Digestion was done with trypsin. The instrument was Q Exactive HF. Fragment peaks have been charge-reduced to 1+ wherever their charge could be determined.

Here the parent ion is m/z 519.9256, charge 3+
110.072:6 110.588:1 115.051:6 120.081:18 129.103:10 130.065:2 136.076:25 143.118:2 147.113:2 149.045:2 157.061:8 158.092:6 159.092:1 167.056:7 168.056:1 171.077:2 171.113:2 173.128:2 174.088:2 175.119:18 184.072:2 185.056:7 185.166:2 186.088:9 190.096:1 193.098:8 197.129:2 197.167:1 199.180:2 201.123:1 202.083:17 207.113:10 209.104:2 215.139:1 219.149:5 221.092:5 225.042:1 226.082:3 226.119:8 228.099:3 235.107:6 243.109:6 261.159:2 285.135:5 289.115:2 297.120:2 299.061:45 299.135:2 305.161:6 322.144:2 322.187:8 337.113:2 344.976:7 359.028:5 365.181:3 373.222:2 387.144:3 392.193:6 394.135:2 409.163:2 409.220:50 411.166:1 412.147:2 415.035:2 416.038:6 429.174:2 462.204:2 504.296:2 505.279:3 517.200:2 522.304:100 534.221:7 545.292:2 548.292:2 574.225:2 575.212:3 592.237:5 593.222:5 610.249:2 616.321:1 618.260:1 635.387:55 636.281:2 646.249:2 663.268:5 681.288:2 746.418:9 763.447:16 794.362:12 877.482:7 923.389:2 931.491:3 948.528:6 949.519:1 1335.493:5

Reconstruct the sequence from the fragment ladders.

Precursor at m/z 519.9256 and 3+, hence neutral mass 1556.755 Da.

Here is the y series, read from the C-terminus and starting from water plus a proton (19.018):
y1 175.119: +156.101 = R
y2 322.187: +147.068 = F
y3 409.220: +87.033 = S
y4 522.304: +113.084 = L/I
y5 635.387: +113.083 = L/I
y6 763.447: +128.060 = Q
y7 877.482: +114.035 = N
y8 948.528: +71.046 = A
MH+ minus the last y ion: 609.23 = a gap of unknown composition

Beginning at a proton (1.007), read the b ions from the N-terminus:
b2 202.083: +201.076 = a gap, perhaps N + S
b3 289.115: +87.032 = S
b 610.249: +321.134 = a gap of unknown composition
b 681.288: +71.039 = A
b 923.389: +242.101 = a gap, perhaps N + Q

So far the sequence reads {201.076}S{321.134}ANQLLSFR, with masses in place of the unread parts. Each L may be isoleucine.

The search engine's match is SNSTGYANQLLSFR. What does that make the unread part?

- SN: calculated 201.075, observed 201.076
- TGY: calculated 321.132, observed 321.134
Calculated mass 1556.758 Da; observed 1556.755 Da.

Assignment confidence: 0.99
Explained peaks:
F immonium 120.081
Y immonium 136.076
y1-NH3 158.092
int(LS-CO) 173.128
a2 174.088
y1 175.119
b2-H2O 184.072
b2-NH3 185.056
int(AN) 186.088
int(GY-CO) 193.098
int(LS) 201.123
b2 202.083
int(YA-CO) 207.113
int(GY) 221.092
int(YA) 235.107
int(NQ) 243.109
b3 289.115
y2-NH3 305.161
y2 322.187
y6-H2O^2 373.222
y3-NH3 392.193
y3 409.220
b5-H2O 429.174
y4-H2O 504.296
y4-NH3 505.279
y4 522.304
b6-H2O 592.237
b6-NH3 593.222
b6 610.249
y5 635.387
b7-H2O 663.268
b7 681.288
y6-NH3 746.418
y6 763.447
y7 877.482
b9 923.389
y8 948.528